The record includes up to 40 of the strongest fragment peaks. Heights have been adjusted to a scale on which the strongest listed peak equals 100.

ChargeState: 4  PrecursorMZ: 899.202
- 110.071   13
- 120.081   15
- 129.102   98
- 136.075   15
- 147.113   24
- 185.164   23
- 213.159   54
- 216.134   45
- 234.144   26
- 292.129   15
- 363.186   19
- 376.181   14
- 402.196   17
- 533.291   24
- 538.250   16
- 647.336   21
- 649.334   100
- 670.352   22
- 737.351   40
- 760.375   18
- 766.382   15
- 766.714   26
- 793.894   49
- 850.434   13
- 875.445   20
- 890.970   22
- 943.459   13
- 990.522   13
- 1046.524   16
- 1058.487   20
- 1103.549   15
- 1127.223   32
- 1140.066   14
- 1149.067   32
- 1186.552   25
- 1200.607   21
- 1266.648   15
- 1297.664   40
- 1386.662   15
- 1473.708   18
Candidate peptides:
1. SKADSSGVGKGDLQSTLLEGHGTAPPDLDLSAINDK [strong, 90%]
Modified residues: none
Monoisotopic mass: 3592.7857 Da
Explained intensity: 50%
Backbone bonds with an ion: 9 of 35
Source protein: HAUS augmin-like complex subunit 8 (HAUS8, Q9BT25)
Order not shown by the fragments: S1-K2, A3-D4, S5-A24, D27-L28, D29-L30, S31-I33, N34-D35
Peak assignments: 110.071 -> imm. H, 129.102 -> y1-H2O+, 147.113 -> y1+, 216.134 -> b2+, 376.181 -> y3+, 402.196 -> b4+, 538.250 -> internal PPDLD, 647.336 -> y6+, 649.334 -> y12++, 766.382 -> b24+++, 766.714 -> b24+++ iso1, 875.445 -> y8+, 1103.549 -> y10+, 1140.066 -> b24-H2O++, 1149.067 -> b24++, 1200.607 -> y11+, 1297.664 -> y12+
Probably co-isolated: VLISSLQDC[+57.0215]LHGIESK/2 at m/z 899.97, with 213.159 -> b2+, 234.144 -> y2+, 363.186 -> y3+, 533.291 -> y5+, 670.352 -> y6+, 943.459 -> y8+, 1058.487 -> y9+, 1186.552 -> y10+, 1266.648 -> b11+, 1386.662 -> y12+

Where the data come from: Sample: Homo sapiens. The sample: method: strong cation exchange fractionation; extract: strong cation exchange peptide fraction; fraction: SCX fraction 5. The peptides result from digestion with trypsin. Ions fragmented via HCD.